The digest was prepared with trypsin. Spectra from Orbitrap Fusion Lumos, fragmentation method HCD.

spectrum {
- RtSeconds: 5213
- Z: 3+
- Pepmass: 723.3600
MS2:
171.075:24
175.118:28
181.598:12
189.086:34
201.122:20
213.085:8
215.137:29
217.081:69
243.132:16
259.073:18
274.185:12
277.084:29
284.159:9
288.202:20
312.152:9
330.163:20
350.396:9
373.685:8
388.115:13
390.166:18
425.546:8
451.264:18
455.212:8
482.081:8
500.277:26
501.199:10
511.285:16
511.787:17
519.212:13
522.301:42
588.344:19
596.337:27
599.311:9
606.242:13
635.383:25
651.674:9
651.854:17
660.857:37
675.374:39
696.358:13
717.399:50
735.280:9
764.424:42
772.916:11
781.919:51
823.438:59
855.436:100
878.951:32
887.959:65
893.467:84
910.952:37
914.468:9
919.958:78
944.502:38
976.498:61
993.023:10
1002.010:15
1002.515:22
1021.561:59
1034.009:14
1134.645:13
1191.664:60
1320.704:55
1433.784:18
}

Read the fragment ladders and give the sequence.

At charge 3+, a precursor m/z of 723.3600 gives a neutral mass of 2167.058 Da.

From the C-terminus, the y series, with water plus one proton (19.018) as its origin:
y1 175.118: +156.100 = R
y2 288.202: +113.084 = L/I
y3 451.264: +163.062 = Y
y4 522.301: +71.037 = A
y5 635.383: +113.082 = L/I
y6 764.424: +129.041 = E
y7 893.467: +129.043 = E
y8 1021.561: +128.094 = K
y9 1134.645: +113.084 = L/I
y10 1191.664: +57.019 = G
y11 1320.704: +129.040 = E
y12 1433.784: +113.080 = L/I
Last y ion to whole peptide (MH+): 734.28 = a stretch that the mass alone does not identify

b ladder (N-terminus first), start = proton (1.007):
b2 217.081: +216.074 = possibly D + T, or E + S (order not shown)
b3 330.163: +113.082 = L/I
b5 606.242: +276.079 = possibly E + M(+15.99) (order not shown)
b6 735.280: +129.038 = maybe E

These steps get as far as <216.074>L<276.079><129.038>LEGLKEELAYLR, leaving the gaps open. Mass does not tell L from I, so L stands for either.

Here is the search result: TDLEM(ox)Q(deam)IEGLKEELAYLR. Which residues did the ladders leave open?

TD accounts for the 216.074 gap (calc. 216.075).
EM(ox) accounts for the 276.079 gap (calc. 276.078).
Q(deam) accounts for the 129.038 gap (calc. 129.043).
Calculated mass 2167.072 Da; observed 2167.058 Da.

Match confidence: very high
Ions assigned: y1 = 175.118; a2 = 189.086; internal LE-CO = 215.137; b2 = 217.081; internal LE = 243.132; internal EM(ox)-H2O = 259.073; internal EM(ox) = 277.084; y2 = 288.202; b3-H2O = 312.152; b3 = 330.163; internal LEM(ox) = 390.166; y3 = 451.264; y8^2 = 511.285; y8^2 iso1 = 511.787; internal LEM(ox)Q(deam) = 519.212; y4 = 522.301; y10^2 = 596.337; b5 = 606.242; y5 = 635.383; y11-H2O^2 = 651.854; y11^2 = 660.857; y12^2 = 717.399; b6 = 735.280; y6 = 764.424; y13-H2O^2 = 772.916; y13^2 = 781.919; y14-CH4SO^2 = 823.438; y14^2 = 855.436; y15-CH4SO^2 = 887.959; y7 = 893.467; y15-H2O^2 = 910.952; y15^2 = 919.958; y16-CH4SO^2 = 944.502; y16^2 = 976.498; y17-CH4SO^2 = 1002.010; y17-CH4SO^2 iso1 = 1002.515; y8 = 1021.561; y17^2 = 1034.009; y9 = 1134.645; y10 = 1191.664; y11 = 1320.704; y12 = 1433.784